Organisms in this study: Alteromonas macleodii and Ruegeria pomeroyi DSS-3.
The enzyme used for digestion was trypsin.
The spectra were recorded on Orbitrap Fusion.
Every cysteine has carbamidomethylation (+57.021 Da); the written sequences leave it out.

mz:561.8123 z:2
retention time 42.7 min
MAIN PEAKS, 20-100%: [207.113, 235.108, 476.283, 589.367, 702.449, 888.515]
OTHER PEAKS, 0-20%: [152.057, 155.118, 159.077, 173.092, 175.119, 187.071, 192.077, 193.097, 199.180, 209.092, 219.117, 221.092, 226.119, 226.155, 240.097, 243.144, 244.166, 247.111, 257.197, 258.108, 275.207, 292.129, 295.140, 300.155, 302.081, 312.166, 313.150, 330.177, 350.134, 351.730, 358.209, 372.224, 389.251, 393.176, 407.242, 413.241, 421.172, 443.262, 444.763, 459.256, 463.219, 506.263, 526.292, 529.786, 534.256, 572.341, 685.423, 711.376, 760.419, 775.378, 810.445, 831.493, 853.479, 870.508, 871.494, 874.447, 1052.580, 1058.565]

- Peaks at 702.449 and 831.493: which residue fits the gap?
  They sit 129.044 apart, and that matches glutamate (E) (residue mass 129.043).

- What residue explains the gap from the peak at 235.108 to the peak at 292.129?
  With a residue mass of 57.021, glycine (G) matches the gap of 57.021.

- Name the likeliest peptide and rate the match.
  AYGELISNKK
Assignment confidence: confident, 99%
Next best: nothing close

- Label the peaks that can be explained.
  a_2 = 207.113, y_8 = 888.515, y_4 = 476.283, b_2 = 235.108, y_5 = 589.367, y_6 = 702.449, internal GEL = 300.155, b_3 = 292.129, internal GE = 187.071, internal YGE = 350.134, y_9^2+ = 526.292, y_8^2+ = 444.763, y_2 = 275.207, y_3 = 389.251, y_7 = 831.493, internal YG = 221.092, internal SNK = 330.177, internal NK = 243.144, y_4-17 = 459.256, b_4 = 421.172, y_8-17 = 871.494, a_4 = 393.176, internal GE-28 = 159.077, y_8-18 = 870.508, y_6^2+ = 351.730, y_6-17 = 685.423, internal ISNK = 443.262, y_3-17 = 372.224, y_7-18^2+ = 407.242, internal SNK-18 = 312.166, internal GELI = 413.241, b_5 = 534.256, a_5 = 506.263, y_5-17 = 572.341, internal YGEL = 463.219, internal YG-28 = 193.097, y_2-18 = 257.197

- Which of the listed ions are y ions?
  y2, y3, y4, y5, y6, y7, y8 and y9.

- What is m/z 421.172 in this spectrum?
  The signal at m/z 421.172 corresponds to b_4, namely the first 4 residues (AYGE), charge 1+.